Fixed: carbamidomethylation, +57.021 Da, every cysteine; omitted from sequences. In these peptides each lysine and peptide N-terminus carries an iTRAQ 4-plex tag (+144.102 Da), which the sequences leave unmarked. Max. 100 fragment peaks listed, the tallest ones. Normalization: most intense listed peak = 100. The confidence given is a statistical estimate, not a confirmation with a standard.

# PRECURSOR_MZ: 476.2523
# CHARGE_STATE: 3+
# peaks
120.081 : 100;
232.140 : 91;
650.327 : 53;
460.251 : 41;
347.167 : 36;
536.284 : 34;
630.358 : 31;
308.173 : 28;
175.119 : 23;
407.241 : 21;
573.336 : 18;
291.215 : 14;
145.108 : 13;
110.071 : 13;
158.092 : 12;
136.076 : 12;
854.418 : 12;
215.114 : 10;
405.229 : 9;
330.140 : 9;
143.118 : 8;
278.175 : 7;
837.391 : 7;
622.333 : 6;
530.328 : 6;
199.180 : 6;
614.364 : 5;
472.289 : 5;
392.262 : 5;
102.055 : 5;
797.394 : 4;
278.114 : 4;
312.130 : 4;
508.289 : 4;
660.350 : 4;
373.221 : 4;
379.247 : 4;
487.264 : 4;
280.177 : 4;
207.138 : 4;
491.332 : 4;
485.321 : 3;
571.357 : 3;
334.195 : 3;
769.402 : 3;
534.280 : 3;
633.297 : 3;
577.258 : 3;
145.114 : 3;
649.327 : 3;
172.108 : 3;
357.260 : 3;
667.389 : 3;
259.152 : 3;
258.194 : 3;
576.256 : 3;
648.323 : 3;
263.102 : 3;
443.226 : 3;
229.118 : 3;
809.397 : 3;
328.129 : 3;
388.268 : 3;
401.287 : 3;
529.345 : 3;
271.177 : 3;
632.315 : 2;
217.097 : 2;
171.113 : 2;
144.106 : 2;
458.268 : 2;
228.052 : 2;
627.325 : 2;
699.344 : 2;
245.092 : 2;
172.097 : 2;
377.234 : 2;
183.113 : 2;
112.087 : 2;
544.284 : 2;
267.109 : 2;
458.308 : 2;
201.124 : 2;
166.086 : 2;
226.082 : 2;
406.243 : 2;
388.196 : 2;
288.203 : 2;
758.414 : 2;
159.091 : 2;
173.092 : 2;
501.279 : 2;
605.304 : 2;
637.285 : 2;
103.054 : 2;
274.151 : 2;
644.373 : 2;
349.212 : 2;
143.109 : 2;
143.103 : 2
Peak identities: 120.081 is imm. F | 232.140 is y(2) | 650.327 is b(4) | 460.251 is y(4) | 347.167 is y(3) | 536.284 is b(3) | 630.358 is y(6) | 308.173 is b(1) | 175.119 is y(1) | 407.241 is b(2) | 573.336 is y(5) | 145.108 is tag ion | 158.092 is y(1)-NH3 | 136.076 is imm. Y | 854.418 is b(6) | 215.114 is y(2)-NH3 | 330.140 is y(3)-NH3 | 143.118 is internal-GL-CO | 837.391 is b(6)-NH3 | 622.333 is a(4) | 102.055 is imm. E | 797.394 is b(5) | 508.289 is a(3) | 379.247 is a(2) | 280.177 is a(1) | 769.402 is a(5) | 633.297 is b(4)-NH3 | 443.226 is y(4)-NH3 | 229.118 is internal-VE | 632.315 is b(4)-H2O | 171.113 is internal-GL | 112.087 is imm. R-NH3 | 201.124 is internal-VE-CO
Peptide call: YVENFGLIDGR - very strong
Modified residues: only the fixed ones; Calculated mass: 1425.7374 Da; Precursor error: -1.6 ppm; Matched intensity: 74%; Backbone bonds with an ion: 10 of 10; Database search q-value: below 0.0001; Taxon: Mus musculus

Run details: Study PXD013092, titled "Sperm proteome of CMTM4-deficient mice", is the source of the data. The sample derives from Mus musculus. Recorded for this sample: material: sperm; itraq mix: Cmtm4 knockout and wild type. Protease for the digest: trypsin. Spectra were acquired on Q Exactive.